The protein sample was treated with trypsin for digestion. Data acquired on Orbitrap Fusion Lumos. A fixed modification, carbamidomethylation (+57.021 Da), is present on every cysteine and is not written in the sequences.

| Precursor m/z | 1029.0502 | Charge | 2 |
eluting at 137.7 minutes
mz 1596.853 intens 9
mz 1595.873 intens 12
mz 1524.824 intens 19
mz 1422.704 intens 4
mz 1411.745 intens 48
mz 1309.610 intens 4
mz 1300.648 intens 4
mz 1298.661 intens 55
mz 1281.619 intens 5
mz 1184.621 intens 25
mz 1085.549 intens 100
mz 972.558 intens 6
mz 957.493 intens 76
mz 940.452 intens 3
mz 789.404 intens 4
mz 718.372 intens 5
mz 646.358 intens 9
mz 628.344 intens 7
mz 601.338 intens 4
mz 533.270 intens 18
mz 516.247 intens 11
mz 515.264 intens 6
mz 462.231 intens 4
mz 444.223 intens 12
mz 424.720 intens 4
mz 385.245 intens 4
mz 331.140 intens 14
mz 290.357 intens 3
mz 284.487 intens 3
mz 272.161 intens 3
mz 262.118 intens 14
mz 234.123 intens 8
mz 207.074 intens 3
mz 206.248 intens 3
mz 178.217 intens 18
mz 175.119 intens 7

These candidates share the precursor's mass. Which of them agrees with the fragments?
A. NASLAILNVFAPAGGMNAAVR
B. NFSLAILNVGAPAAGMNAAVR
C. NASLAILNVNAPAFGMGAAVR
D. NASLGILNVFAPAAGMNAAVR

B.

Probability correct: 0.99
Identified fragments:
* 175.119 = y1
* 718.372 = y7
* 789.404 = y8
* 957.493 = y10
* 1085.549 = y12
* 1184.621 = y13
* 1298.661 = y14
* 1411.745 = y15
* 1524.824 = y16
* 1595.873 = y17
* 262.118 = b2
* 462.231 = b4
* 533.270 = b5
* 646.358 = b6
* 972.558 = b9
* 331.140 = b3-18
* 444.223 = b4-18
* 515.264 = b5-18
* 516.247 = b5-17
* 628.344 = b6-18
* 234.123 = a2
* 272.161 = SLA internal
* 385.245 = SLAI internal